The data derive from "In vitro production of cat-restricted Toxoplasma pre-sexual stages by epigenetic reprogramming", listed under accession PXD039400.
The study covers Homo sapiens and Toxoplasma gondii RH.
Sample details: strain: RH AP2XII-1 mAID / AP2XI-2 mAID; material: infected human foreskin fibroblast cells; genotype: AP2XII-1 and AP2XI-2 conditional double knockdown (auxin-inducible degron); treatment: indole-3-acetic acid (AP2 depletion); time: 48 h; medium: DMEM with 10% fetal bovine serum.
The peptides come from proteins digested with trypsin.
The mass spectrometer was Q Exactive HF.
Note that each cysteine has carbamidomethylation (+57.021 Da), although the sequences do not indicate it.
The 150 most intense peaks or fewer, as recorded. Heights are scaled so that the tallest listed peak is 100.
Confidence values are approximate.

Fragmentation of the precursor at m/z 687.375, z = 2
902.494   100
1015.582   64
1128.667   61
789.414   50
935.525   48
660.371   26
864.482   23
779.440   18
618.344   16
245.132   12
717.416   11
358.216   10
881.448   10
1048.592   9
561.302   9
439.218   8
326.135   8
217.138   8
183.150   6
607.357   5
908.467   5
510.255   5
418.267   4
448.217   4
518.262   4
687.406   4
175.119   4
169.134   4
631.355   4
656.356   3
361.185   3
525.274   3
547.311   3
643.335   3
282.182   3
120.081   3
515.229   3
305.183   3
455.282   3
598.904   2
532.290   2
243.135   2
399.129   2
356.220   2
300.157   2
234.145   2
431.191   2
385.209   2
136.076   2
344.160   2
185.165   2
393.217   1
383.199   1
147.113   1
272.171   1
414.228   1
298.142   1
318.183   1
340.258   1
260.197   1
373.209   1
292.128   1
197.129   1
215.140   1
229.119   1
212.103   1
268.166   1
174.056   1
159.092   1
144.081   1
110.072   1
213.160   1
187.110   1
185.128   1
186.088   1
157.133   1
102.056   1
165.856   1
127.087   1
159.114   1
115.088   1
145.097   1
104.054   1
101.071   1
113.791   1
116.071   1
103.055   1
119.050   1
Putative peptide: [Formyl]-EAPIAFVAELASK
Est. probability: 90%
Elemental formula: C63H100N14O20
Calculated monoisotopic mass: 1372.7238 Da
Backbone bonds with an ion: 10 of 12
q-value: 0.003
Species: Toxoplasma gondii
Observed mass: 1372.735 Da
Explained peaks: 102.06 (Imm-E), 120.08 (Imm-F), 147.11 (y1), 234.15 (y2), 282.18 (int. API), 298.14 (a3), 300.16 (int. VAE), 305.18 (y3), 318.18 (int. AFV), 326.14 (b3), 385.21 (int. AELA), 418.27 (y4), 439.22 (b4), 510.26 (b5), 547.31 (y5), 618.34 (y6), 717.42 (y7), 864.48 (y8), 935.53 (y9), 1048.59 (y10)